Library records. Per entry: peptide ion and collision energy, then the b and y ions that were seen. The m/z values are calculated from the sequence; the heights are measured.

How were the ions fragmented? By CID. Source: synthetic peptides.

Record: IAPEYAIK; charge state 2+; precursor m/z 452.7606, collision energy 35
185.128 | 16 b2; 360.700 | 100 y6²⁺; 396.219 | 2 y7²⁺; 720.393 | 59 y6; 791.430 | 1 y7

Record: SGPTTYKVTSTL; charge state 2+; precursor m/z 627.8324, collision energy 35
233.150 | 20 y2; 242.114 | 2 b3; 320.182 | 18 y3; 324.700 | 12 y6²⁺; 343.161 | 10 b4; 368.187 | 3 b7²⁺; 406.232 | 1 y7²⁺; 417.721 | 3 b8²⁺; 421.229 | 18 y4; 444.209 | 23 b5;
456.755 | 12 y8²⁺; 468.245 | 11 b9²⁺; 507.279 | 2 y9²⁺; 511.761 | 11 b10²⁺; 520.298 | 16 y5; 555.806 | 100 y10²⁺; 562.285 | 48 b11²⁺; 584.316 | 20 y11²⁺; 607.272 | 41 b6; 648.393 | 32 y6;
735.367 | 19 b7; 811.456 | 96 y7; 834.436 | 58 b8; 912.504 | 35 y8; 935.483 | 88 b9; 1013.551 | 9 y9; 1022.515 | 44 b10; 1110.604 | 2 y10; 1123.563 | 13 b11

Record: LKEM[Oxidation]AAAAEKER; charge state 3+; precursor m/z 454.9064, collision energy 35
175.119 | 5 y1; 216.632 | 2 y3²⁺; 242.186 | 6 b2; 304.162 | 4 y2; 316.672 | 5 y5²⁺; 330.673 | 1 b6²⁺; 352.190 | 7 y6²⁺; 366.191 | 2 b7²⁺; 371.229 | 3 b3; 387.709 | 2 y7²⁺;
401.710 | 2 b8²⁺; 423.227 | 3 y8²⁺; 432.257 | 9 y3; 496.745 | 9 y9²⁺; 518.264 | 2 b4; 530.279 | 1 b10²⁺; 561.299 | 100 y4; 589.301 | 2 b5; 594.800 | 6 b11²⁺; 625.314 | 15 y11²⁺;
632.336 | 10 y5; 660.339 | 3 b6; 703.373 | 6 y6; 731.376 | 3 b7; 774.410 | 1 y7; 845.448 | 2 y8; 931.455 | 1 b9

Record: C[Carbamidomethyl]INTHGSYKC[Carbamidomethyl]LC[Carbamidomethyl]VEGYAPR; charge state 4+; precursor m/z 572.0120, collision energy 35
175.119 | 2 y1; 253.640 | 2 y4²⁺; 272.172 | 12 y2; 274.122 | 5 b2; 282.150 | 3 y5²⁺; 313.639 | 3 b5²⁺; 342.150 | 1 b6²⁺; 343.209 | 18 y3; 346.672 | 1 y6²⁺; 385.666 | 2 b7²⁺;
388.165 | 2 b3; 396.206 | 5 y7²⁺; 445.538 | 3 b11³⁺; 451.553 | 3 y11³⁺; 467.198 | 3 b8²⁺; 476.221 | 2 y8²⁺; 489.213 | 9 b4; 498.881 | 58 b12³⁺; 506.272 | 22 y4; 531.245 | 1 b9²⁺;
531.904 | 24 b13³⁺; 532.763 | 9 y9²⁺; 534.918 | 3 y13³⁺; 553.925 | 16 y14³⁺; 563.294 | 100 y5; 593.925 | 22 b15³⁺; 599.612 | 2 y15³⁺; 611.261 | 5 b10²⁺; 612.779 | 3 y10²⁺; 626.271 | 2 b5;
633.294 | 7 y16³⁺; 648.280 | 4 b16³⁺; 667.803 | 8 b11²⁺; 671.959 | 69 b17³⁺; 676.826 | 4 y11²⁺; 683.293 | 2 b6; 692.336 | 46 y6; 704.310 | 2 b18³⁺; 709.003 | 9 y18³⁺; 747.818 | 39 b12²⁺;
758.358 | 10 y12²⁺; 770.325 | 3 b7; 791.405 | 11 y7; 797.352 | 32 b13²⁺; 801.874 | 3 y13²⁺; 830.385 | 13 y14²⁺; 861.873 | 14 b14²⁺; 890.384 | 15 b15²⁺; 933.388 | 7 b8; 951.435 | 1 y8;
971.916 | 3 b16²⁺

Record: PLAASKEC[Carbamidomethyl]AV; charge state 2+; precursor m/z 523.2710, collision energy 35
189.123 | 1 y2; 211.144 | 29 b2; 282.181 | 24 b3; 349.154 | 3 y3; 353.218 | 13 b4; 429.213 | 8 b8²⁺; 440.250 | 9 b5; 464.731 | 37 b9²⁺; 474.745 | 3 y9²⁺; 478.197 | 3 y4;
568.345 | 3 b6; 606.292 | 8 y5; 693.324 | 29 y6; 697.388 | 3 b7; 764.361 | 30 y7; 835.398 | 100 y8; 857.419 | 5 b8; 928.456 | 4 b9; 948.482 | 8 y9